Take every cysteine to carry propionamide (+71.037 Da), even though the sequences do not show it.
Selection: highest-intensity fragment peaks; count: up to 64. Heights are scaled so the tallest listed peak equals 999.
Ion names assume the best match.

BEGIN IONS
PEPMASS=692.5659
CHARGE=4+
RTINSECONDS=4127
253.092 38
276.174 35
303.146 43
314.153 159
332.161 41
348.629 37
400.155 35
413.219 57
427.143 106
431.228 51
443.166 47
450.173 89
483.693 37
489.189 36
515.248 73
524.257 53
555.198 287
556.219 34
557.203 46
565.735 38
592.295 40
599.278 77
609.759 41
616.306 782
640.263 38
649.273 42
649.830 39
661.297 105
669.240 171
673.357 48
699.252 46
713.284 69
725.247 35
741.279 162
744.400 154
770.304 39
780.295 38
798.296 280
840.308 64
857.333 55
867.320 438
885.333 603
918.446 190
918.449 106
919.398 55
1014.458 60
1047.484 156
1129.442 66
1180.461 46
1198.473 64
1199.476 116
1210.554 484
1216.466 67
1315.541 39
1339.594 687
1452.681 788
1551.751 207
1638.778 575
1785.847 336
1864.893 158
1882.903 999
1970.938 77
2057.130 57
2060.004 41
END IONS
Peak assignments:
  253.092 b2
  303.146 int(CK)
  332.161 int(SPF)
  427.143 b3
  431.228 int(PFSV)
  443.166 b7 2+
  489.189 int(CQW)
  515.248 y8-H2O 2+
  555.198 b4
  556.219 b9-H2O 2+
  599.278 y5-NH3
  616.306 y5
  649.273 b11-H2O 2+
  661.297 y10-H2O 2+
  673.357 int(PFSVIE)
  713.284 a5
  741.279 b5
  744.400 y6
  770.304 a6
  780.295 b6-H2O
  798.296 b6
  857.333 a7
  867.320 b7-H2O
  885.333 b7
  918.446 y7
  1047.484 y8
  1129.442 b9
  1198.473 b10-H2O
  1210.554 y9
  1315.541 b11
  1339.594 y10
  1452.681 y11
  1551.751 y12
  1638.778 y13
  1785.847 y14
  1864.893 y15-H2O
  1882.903 y15
Rank 1: DHCQWGSPFSVIEYECKPNETR
Estimated confidence: probable
Precursor error: +6.4 ppm; Explained intensity: 83%; Backbone bonds with an ion: 16 of 21; Species: Homo sapiens; Observed mass: 2766.234 Da; Residues whose order the peaks leave open: D1-H2, P18-R22

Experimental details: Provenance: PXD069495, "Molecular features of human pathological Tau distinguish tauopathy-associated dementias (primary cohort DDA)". The sample comes from Homo sapiens. Conditions of this sample: material: cerebral cortex; clinical group: Alzheimer disease; extract: sarkosyl-insoluble fraction. Cleavage enzyme: trypsin. Measurements were performed with timsTOF Pro as the instrument.